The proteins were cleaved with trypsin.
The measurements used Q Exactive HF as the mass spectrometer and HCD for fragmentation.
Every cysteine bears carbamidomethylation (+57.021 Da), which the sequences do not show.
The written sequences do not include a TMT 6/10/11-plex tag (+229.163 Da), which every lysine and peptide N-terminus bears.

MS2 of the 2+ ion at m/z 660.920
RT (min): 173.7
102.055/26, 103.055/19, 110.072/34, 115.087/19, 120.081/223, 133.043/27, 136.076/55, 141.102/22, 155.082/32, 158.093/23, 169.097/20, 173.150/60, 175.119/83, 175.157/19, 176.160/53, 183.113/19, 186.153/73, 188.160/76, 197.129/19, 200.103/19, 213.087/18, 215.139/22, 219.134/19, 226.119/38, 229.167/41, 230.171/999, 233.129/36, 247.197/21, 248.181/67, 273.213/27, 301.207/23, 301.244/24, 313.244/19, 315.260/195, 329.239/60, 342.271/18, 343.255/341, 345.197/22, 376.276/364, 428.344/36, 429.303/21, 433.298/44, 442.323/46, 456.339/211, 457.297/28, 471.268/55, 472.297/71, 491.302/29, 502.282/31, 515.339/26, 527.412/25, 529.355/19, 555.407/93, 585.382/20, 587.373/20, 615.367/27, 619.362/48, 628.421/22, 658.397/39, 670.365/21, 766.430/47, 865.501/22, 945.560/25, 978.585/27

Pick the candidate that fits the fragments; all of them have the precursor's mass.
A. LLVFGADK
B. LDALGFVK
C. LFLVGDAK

(A)

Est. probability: 99%
Peak labels: {"Imm-F": 120.081, "cleaved tag": 230.171, "a1": 315.260, "b1": 343.255, "y1": 376.276, "a2": 428.344, "b2": 456.339, "y2": 491.302, "a3": 527.412, "b3": 555.407, "y4": 619.362, "y5": 766.430, "y6": 865.501, "b7": 945.560, "y7": 978.585}